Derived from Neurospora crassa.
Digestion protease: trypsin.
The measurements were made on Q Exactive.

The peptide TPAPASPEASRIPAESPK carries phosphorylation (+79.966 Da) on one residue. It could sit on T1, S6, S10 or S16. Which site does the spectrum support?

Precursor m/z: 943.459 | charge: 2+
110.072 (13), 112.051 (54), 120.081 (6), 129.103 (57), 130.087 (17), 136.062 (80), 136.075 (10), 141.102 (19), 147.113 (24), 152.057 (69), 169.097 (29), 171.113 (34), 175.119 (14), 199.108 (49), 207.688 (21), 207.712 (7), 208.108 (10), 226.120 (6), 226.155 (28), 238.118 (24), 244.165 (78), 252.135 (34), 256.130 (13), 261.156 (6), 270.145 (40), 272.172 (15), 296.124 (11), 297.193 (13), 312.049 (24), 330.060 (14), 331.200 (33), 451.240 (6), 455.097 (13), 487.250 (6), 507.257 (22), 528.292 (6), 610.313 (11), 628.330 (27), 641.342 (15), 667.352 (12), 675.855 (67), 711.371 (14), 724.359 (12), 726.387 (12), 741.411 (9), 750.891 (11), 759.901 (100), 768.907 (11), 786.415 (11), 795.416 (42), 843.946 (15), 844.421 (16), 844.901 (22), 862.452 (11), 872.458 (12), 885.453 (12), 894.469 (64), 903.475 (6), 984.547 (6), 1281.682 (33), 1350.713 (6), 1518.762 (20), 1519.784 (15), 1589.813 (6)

The modification is placed on S6, which gives TPAPAS[Phospho]PEASRIPAESPK. Ion(s) y10 2+ at 528.292, y12 2+ at 641.342 and y12 at 1281.682: match for S6, no match for S10. Looking at b2 at 199.108 and b3 at 270.145, the match is with S6, not with T1. For y3 at 331.200, y6 at 628.330 and y12 at 1281.682, S6 gives a match and placement on S16 gives none.

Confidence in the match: firm, 99%
Matched peaks: 129.103 y1-H2O | 130.087 y1-NH3 | 141.102 int PA-CO | 147.113 y1 | 169.097 int PA | 171.113 a2 | 199.108 b2 | 226.155 y2-H2O | 244.165 y2 | 252.135 b3-H2O | 270.145 b3 | 331.200 y3 | 507.257 b6-H3PO4 | 528.292 y10 2+ | 610.313 y6-H2O | 628.330 y6 | 641.342 y12 2+ | 675.855 y13-H3PO4 2+ | 711.371 y14-H3PO4 2+ | 741.411 y7 | 759.901 y15-H3PO4 2+ | 795.416 y16-H3PO4 2+ | 843.946 y17-H3PO4 2+ | 894.469 precursor-H3PO4 2+ | 984.547 y9 | 1281.682 y12 | 1350.713 y13-H3PO4 | 1589.813 y16-H3PO4